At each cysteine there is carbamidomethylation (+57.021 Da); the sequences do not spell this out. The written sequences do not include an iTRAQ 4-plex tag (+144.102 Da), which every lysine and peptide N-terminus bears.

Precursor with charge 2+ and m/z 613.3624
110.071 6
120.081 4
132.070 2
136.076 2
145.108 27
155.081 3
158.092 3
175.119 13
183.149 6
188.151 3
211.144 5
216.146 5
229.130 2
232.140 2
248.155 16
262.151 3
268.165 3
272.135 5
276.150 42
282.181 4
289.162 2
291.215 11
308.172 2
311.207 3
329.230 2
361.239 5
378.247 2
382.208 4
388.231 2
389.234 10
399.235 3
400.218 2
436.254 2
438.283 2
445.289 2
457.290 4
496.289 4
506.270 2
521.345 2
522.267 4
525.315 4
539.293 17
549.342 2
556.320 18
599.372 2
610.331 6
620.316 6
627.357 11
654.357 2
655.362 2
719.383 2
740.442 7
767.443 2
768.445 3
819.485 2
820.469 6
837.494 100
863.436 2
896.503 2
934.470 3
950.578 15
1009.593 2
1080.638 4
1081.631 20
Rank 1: MIPIAPGINR (high, 99%)
Modifications: only the fixed ones; Molecular formula: C52[13C]3H96N15[15N]O13S; Mass error: -2.6 ppm; Explained intensity: 72%; Backbone bonds with an ion: 7 of 9; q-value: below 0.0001; Protein's organism: Mus musculus; Precursor neutral mass: 1224.710 Da; Order not shown by the fragments: P6-I8
Ion assignments: cleaved tag (145.108), internal PG (155.081), y1-NH3 (158.092), y1 (175.119), internal IP-CO (183.149), internal IP (211.144), a1 (248.155), internal PGI (268.165), y2-NH3 (272.135), b1 (276.150), internal PIA (282.181), y2 (289.162), a2 (361.239), internal PGIN (382.208), b2 (389.234), internal PIAPG (436.254), y5-NH3 (539.293), internal PIAPGI (549.342), y5 (556.320), b4 (599.372), y6-NH3 (610.331), y6 (627.357), y7 (740.442), y8-NH3 (820.469), y8 (837.494), y9 (950.578)

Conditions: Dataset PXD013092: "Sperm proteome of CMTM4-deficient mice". Material from Mus musculus was analysed. Sample details: material: sperm; itraq mix: Cmtm4 knockout and wild type. The digestion used trypsin. These spectra were measured on Q Exactive.